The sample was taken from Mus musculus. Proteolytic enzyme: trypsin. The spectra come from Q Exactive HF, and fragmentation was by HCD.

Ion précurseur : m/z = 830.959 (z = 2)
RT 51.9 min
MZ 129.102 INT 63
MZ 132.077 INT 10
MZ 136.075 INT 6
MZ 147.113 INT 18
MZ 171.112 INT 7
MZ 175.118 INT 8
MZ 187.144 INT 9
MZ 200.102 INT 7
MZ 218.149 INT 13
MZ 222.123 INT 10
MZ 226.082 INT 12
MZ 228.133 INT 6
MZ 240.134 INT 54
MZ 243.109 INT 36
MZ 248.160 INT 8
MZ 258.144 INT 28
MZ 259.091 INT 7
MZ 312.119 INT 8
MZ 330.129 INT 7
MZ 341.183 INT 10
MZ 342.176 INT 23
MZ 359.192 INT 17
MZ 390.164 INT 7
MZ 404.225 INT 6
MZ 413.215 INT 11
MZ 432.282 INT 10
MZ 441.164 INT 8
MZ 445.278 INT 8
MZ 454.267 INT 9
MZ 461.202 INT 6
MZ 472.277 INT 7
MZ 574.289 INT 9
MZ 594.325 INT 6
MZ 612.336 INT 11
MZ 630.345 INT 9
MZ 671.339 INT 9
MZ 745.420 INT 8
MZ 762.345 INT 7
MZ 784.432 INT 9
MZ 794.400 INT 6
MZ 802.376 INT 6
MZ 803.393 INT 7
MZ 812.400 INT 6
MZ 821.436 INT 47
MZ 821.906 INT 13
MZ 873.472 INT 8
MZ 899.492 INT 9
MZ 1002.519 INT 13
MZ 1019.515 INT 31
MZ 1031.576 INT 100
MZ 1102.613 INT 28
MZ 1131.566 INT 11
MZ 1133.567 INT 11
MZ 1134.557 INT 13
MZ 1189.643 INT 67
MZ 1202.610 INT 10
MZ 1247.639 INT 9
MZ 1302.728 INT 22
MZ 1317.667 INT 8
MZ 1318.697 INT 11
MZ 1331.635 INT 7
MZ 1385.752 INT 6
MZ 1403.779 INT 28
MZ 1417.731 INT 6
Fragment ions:
m/z 147.113: y1 +K
m/z 248.160: y2 +T
m/z 432.282: y4 +AL
m/z 821.436: y7 +PYE
m/z 1031.576: y9 +PL
m/z 1102.613: y10 +A
m/z 1189.643: y11 +S
m/z 1302.728: y12 +I
m/z 1403.779: y13 +T
m/z 258.144: b2 +EK
m/z 359.192: b3 +T
m/z 472.277: b4 +I
m/z 630.345: b6 +SA
m/z 129.102: y1-H2O
m/z 240.134: b2-H2O
m/z 341.183: b3-H2O
m/z 454.267: b4-H2O
m/z 612.336: b6-H2O
m/z 390.164: int PYE
m/z 461.202: int PYEA
m/z 574.289: int PYEAL
m/z 671.339: int PLPYEA
m/z 136.075: immonium Y
Candidate peptides:
* EKTISAPLPYEALTK	99%
Theoretical neutral mass: 1659.9083 Da
Bonds covered: 9 of 14
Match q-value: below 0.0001
Protein's organism: Mus musculus
Precursor neutral mass: 1659.903 Da
Order not fixed by the main ion series: E1-K2, P7-L8, P9-E11, A12-L13